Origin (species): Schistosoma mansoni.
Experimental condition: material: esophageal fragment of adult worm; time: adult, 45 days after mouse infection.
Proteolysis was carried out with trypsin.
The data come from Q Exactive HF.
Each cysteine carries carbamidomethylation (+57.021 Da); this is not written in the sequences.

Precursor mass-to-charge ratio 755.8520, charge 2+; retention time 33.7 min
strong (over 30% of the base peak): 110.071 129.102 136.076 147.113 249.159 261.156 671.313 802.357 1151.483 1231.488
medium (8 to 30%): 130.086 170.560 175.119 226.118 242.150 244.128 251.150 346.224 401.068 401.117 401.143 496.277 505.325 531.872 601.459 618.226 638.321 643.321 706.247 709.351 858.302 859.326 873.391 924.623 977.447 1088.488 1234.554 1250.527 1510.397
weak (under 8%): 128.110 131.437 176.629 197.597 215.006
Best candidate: YIQEHMAYDVNK [99%]
Modified residues: none
Mass error: -1.8 ppm
Intensity explained: 64%
Cleavages seen: 8 of 11
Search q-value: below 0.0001
Precursor neutral mass: 1509.689 Da
Ions assigned:
147.113: y1
261.156: y2
638.321: y5
709.351: y6
977.447: y8
1234.554: y10
671.313: b5
802.357: b6
873.391: b7
1151.483: b9
129.102: y1-H2O
130.086: y1-NH3
244.128: y2-NH3
1088.488: y9-H2O
249.159: a2
643.321: a5
242.150: IQ internal
110.071: immonium H
136.076: immonium Y